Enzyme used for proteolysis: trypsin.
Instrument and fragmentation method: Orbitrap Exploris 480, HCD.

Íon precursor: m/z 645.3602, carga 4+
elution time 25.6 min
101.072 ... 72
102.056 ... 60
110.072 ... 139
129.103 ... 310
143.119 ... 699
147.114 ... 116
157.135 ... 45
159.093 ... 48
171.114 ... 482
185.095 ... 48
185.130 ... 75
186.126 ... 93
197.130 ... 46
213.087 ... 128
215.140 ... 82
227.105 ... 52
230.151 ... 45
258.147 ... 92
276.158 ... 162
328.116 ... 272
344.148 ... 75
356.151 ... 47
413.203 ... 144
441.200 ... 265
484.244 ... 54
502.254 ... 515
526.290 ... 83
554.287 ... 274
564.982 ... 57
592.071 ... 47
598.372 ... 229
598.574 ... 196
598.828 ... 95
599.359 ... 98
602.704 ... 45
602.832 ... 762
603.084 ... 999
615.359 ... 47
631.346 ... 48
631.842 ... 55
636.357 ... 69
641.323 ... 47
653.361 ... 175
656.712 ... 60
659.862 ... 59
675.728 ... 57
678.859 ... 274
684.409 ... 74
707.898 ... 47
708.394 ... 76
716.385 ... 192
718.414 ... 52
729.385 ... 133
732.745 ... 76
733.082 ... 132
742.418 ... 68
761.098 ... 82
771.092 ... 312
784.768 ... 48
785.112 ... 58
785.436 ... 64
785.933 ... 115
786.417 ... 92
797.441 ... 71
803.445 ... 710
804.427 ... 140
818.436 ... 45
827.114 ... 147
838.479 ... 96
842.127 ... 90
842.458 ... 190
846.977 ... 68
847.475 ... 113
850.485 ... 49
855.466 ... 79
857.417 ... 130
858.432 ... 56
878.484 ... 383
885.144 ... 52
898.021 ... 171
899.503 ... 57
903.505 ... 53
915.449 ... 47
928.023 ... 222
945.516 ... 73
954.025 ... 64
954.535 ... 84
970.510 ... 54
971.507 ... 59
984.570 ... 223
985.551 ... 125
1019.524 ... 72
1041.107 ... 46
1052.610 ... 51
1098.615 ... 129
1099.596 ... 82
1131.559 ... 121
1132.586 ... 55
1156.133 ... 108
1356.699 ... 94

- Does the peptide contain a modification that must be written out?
  None.

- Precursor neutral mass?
  In daltons, 2577.412, from (m/z − 1.00728) × 4.

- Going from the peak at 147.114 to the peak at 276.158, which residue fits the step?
  Spacing 129.044 -> glutamate (E), residue mass 129.043.

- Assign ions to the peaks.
  147.114: y(1), 276.158: y(2), 502.254: y(4), 716.385: y(6), 1131.559: y(10), 1356.699: y(12), 678.859: y(12)²⁺, 729.385: y(13)²⁺, 785.933: y(14)²⁺, 878.484: y(16)²⁺, 928.023: y(17)²⁺, 984.570: y(18)²⁺, 656.712: y(18)³⁺, 1041.107: y(19)²⁺, 1098.615: y(20)²⁺, 732.745: y(20)³⁺, 1156.133: y(21)²⁺, 771.092: y(21)³⁺, 803.445: y(22)³⁺, 602.832: y(22)⁴⁺, 827.114: y(23)³⁺, 171.114: b(2), 129.103: y(1)-H2O, 258.147: y(2)-H2O, 484.244: y(4)-H2O, 143.119: a(2), 328.116: int. PDD, 344.148: int. DDI, 356.151: int. PEE, 441.200: int. PDDI, 554.287: int. PDDIL, 101.072: imm. Q, 102.056: imm. E, 603.084: y(22)⁴⁺ M+1, 733.082: y(20)³⁺ M+1

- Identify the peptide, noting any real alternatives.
  VAPDDILVGKITPKGETQLTPEEK
ID confidence: confident
Close rivals: none